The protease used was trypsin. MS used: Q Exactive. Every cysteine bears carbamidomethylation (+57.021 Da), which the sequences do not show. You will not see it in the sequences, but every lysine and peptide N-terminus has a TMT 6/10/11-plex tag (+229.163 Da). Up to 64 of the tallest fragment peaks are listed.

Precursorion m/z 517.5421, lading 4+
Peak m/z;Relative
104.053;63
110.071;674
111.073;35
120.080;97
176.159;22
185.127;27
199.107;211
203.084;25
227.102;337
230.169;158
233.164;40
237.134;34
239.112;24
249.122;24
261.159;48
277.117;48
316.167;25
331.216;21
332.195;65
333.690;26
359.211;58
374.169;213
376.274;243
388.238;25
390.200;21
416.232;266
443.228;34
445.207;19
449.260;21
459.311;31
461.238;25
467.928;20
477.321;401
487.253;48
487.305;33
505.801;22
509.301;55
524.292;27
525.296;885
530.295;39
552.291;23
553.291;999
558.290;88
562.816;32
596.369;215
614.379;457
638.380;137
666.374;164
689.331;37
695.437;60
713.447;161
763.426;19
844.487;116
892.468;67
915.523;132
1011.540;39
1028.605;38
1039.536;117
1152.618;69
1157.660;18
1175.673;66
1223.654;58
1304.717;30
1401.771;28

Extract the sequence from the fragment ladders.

The uncharged mass of the precursor at m/z 517.5421 (4+) is 2066.139 Da.

y ladder, read from the C-terminal end, beginning with water plus a proton (19.018):
y1 376.274: +357.256 = K(+229.16)
y2 477.321: +101.047 = T
y3 614.379: +137.058 = H
y4 713.447: +99.068 = V
y5 844.487: +131.040 = M
y6 915.523: +71.036 = A
y7 1028.605: +113.082 = L/I
y8 1175.673: +147.068 = F
y9 1304.717: +129.044 = E
y10 1401.771: +97.054 = P
End of the y ladder to MH+: 665.38 = a gap that this step does not resolve

b ladder, read from the N-terminal end, beginning with a proton (1.007):
b1 359.211: +358.204 = E with the terminal +229.16
b2 416.232: +57.021 = G
b3 553.291: +137.059 = H
b4 666.374: +113.083 = L/I
b5 763.426: +97.052 = P
b6 892.468: +129.042 = E
b7 1039.536: +147.068 = F
b8 1152.618: +113.082 = L/I
b9 1223.654: +71.036 = A

Matched peptide: EGHLPEFLAMVHTK. Calculated mass: 2066.139 Da. The masses do not tell L from I, so that choice is not read from the ladders.

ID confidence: high, 99%
Peak annotations:
104.053,immonium M
110.071,immonium H
111.073,immonium H iso1
120.080,immonium F
185.127,int LA
199.107,int PE-CO
203.084,int AM
227.102,int PE
230.169,cleaved tag
233.164,int FL-CO
237.134,int VH
239.112,int HT
249.122,int EF-CO
261.159,int FL
277.117,int EF
316.167,int LAM
331.216,a1
332.195,int FLA
333.690,b4++
359.211,b1
374.169,int PEF
376.274,y1
388.238,a2
390.200,int EFL
416.232,b2
449.260,y6-H2O++
459.311,y2-H2O
461.238,int EFLA
467.928,y10+++
477.321,y2
487.253,int LPEF
505.801,y7-H2O++
525.296,a3
553.291,b3
558.290,int PEFLA
596.369,y3-H2O
614.379,y3
638.380,a4
666.374,b4
689.331,int PEFLAM
695.437,y4-H2O
713.447,y4
763.426,b5
844.487,y5
892.468,b6
915.523,y6
1011.540,a7
1028.605,y7
1039.536,b7
1152.618,b8
1157.660,y8-H2O
1175.673,y8
1223.654,b9
1304.717,y9
1401.771,y10